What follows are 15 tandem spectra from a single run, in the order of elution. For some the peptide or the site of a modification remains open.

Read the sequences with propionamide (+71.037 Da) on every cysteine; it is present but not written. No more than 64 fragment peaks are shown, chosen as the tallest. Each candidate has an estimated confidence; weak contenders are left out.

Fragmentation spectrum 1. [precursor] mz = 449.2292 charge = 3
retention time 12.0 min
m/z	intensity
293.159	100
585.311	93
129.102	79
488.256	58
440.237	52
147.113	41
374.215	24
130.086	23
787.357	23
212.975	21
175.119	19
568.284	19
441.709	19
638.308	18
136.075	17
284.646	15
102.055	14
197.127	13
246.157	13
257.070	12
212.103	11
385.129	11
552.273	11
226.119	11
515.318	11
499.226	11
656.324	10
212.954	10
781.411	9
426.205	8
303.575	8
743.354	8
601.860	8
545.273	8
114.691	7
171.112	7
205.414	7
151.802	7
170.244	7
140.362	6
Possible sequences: {"ELKTDSSPNQAR": "98%"}
Calculated monoisotopic mass: 1344.6634 Da
Precursor mass error: +1.8 ppm
Intensity explained: 46%
Backbone bonds with an ion: 6 of 11
Observed mass: 1344.666 Da
Matched peaks: a1 (102.055) | y1 (175.119) | int(PN) (212.103) | y2 (246.157) | y5-NH3²⁺ (284.646) | y5²⁺ (293.159) | y3 (374.215) | y4 (488.256) | y10²⁺ (552.273) | y5-NH3 (568.284) | y5 (585.311) | b6-H2O (656.324) | b7-H2O (743.354)

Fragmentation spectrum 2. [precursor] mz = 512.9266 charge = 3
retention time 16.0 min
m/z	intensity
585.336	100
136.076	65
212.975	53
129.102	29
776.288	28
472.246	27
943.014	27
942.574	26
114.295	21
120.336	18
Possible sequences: {"NKQTYSTEPNNLK": "60%"}
Observed mass: 1535.758 Da
Matched peaks: y1-H2O (129.102) | immonium Y (136.076) | b4 (472.246) | y5 (585.336)

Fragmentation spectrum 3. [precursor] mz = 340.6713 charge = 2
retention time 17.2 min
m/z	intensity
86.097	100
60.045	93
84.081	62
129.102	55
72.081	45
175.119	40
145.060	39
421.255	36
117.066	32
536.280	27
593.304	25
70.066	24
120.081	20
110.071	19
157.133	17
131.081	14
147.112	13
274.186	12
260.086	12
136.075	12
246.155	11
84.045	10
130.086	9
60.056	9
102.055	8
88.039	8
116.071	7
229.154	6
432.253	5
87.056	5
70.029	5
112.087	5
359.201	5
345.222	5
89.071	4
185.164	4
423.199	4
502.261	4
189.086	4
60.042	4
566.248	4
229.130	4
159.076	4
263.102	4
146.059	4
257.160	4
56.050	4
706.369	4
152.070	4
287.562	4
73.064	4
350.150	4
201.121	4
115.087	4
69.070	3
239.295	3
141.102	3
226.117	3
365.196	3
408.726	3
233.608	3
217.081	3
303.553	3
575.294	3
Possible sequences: no peptide assigned
Observed mass: 679.328 Da

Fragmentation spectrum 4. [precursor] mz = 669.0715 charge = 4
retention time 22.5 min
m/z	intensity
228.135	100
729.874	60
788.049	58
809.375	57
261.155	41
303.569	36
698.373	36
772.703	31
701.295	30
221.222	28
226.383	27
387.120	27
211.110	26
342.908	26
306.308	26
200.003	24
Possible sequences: none found
Observed mass: 2672.257 Da

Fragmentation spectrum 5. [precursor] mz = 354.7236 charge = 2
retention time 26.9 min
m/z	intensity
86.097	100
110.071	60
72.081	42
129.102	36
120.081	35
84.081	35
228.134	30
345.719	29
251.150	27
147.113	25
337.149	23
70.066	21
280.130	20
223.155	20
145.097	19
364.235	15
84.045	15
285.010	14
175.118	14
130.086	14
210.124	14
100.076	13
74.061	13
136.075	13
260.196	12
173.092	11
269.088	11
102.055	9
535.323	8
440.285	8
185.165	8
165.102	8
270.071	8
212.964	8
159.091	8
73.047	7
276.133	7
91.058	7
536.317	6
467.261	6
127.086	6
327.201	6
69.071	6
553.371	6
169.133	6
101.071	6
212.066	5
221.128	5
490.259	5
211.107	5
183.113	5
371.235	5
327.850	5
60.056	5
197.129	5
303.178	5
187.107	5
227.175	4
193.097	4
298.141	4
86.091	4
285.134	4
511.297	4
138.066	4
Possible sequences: no peptide assigned
Observed mass: 707.433 Da

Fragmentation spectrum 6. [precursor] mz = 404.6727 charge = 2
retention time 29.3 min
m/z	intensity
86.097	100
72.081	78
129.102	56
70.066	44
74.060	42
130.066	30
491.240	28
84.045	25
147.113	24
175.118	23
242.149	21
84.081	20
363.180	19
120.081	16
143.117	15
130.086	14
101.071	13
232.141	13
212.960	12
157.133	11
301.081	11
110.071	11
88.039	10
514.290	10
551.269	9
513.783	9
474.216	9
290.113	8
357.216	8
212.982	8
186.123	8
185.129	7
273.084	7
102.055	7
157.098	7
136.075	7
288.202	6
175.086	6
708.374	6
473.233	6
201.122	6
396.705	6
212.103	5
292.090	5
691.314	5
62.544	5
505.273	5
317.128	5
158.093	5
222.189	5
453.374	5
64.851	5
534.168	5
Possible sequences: not identified
Observed mass: 807.331 Da

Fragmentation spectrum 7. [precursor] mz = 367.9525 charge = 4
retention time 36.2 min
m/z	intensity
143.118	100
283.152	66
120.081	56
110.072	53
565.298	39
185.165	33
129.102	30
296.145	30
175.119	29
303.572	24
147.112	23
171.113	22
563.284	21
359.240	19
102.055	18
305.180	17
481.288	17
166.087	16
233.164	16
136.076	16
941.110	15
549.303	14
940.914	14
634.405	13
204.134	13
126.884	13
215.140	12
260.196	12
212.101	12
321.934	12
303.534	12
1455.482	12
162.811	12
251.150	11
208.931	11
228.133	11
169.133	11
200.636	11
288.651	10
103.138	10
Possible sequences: not identified
Observed mass: 1467.781 Da

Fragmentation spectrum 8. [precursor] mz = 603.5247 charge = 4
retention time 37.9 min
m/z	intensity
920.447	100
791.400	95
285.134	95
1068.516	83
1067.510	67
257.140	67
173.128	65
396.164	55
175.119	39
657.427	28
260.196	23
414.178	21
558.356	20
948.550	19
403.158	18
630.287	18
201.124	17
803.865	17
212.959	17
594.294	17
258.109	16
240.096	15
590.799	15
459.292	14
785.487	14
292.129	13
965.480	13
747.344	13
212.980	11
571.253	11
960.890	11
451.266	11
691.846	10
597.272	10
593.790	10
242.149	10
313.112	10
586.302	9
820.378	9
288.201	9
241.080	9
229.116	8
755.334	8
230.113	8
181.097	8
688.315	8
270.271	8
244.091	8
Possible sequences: unknown
Observed mass: 2410.070 Da

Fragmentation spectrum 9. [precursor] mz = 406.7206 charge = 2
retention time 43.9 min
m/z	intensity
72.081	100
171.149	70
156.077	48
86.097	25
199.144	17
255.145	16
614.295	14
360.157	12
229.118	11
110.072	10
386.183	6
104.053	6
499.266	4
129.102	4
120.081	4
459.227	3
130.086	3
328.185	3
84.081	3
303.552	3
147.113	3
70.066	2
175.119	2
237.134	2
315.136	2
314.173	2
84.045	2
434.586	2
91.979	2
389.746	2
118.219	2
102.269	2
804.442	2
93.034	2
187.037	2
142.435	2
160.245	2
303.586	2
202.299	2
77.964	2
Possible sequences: no confident match
Observed mass: 811.427 Da

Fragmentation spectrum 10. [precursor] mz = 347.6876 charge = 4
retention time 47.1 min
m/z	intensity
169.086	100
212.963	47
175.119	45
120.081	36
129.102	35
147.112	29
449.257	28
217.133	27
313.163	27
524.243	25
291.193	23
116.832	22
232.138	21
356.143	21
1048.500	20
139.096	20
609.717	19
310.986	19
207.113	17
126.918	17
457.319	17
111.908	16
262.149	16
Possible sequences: unassigned
Observed mass: 1386.721 Da

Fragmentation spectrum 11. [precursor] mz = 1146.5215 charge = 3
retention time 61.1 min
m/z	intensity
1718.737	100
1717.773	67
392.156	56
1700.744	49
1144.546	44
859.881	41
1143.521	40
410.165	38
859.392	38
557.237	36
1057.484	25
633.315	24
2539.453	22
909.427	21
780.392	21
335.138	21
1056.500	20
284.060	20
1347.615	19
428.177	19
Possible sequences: unknown
Observed mass: 3436.543 Da

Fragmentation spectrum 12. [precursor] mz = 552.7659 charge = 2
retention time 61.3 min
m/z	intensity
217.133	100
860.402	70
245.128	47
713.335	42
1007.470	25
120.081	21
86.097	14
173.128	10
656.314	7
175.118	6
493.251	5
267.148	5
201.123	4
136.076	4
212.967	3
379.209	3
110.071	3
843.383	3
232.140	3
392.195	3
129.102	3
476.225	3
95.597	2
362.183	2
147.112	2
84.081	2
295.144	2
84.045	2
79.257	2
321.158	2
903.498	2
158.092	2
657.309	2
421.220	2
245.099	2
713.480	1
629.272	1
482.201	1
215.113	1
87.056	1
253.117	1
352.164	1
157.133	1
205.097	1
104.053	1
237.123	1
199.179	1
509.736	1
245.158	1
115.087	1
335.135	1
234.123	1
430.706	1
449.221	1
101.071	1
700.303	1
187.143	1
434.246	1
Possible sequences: no reliable match
Observed mass: 1103.517 Da

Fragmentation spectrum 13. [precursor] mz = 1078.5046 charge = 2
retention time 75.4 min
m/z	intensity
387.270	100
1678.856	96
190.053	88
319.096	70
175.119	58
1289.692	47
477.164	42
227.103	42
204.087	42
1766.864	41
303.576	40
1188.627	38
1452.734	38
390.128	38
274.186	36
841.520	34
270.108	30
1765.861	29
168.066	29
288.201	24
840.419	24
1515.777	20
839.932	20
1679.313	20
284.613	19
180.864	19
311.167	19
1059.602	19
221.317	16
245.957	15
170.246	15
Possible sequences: no reliable match
Observed mass: 2154.995 Da

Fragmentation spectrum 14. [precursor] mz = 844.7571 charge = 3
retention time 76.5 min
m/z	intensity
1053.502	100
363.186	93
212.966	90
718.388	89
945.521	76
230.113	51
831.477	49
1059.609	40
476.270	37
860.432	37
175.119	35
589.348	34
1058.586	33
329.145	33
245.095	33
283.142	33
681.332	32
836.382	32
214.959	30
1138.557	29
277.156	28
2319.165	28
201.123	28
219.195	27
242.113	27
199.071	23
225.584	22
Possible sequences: no reliable match
Observed mass: 2531.249 Da

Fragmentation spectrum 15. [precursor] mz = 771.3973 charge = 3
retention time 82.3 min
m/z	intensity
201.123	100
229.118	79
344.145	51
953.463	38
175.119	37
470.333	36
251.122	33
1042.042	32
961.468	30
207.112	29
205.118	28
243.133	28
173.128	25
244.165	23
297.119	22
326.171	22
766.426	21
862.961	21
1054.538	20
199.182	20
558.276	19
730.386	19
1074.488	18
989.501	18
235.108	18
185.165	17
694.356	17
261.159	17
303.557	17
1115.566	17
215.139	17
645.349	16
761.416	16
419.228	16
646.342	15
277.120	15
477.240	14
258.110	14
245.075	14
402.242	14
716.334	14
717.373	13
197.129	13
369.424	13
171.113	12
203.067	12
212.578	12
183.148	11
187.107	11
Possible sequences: unknown
Observed mass: 2311.170 Da

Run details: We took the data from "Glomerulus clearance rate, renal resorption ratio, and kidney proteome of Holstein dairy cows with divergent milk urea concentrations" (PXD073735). The biological source of the sample is Bos taurus. Proteins were digested with trypsin. The spectra were recorded on Q Exactive HF.